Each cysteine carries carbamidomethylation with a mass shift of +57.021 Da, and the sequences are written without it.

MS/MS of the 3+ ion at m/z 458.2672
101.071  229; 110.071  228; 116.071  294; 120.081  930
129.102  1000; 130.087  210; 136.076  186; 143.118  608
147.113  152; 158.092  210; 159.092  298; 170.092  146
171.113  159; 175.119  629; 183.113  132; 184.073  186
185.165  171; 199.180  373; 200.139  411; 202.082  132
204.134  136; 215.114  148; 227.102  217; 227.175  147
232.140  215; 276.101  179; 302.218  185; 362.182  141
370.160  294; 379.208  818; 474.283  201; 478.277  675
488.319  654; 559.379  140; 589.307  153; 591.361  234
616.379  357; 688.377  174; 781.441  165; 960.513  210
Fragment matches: -
Shortlist: unassigned

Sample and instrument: Sample species: Neurospora crassa. The sample: strain: FGSC 2489; genotype: wild type; medium: Vogel's salts, pre-grown on 2% sucrose; treatment: glucomannodextrins; dose: 2 mM; time: 2 minute. The sample was digested using trypsin. The experiment used Q Exactive as its mass spectrometer.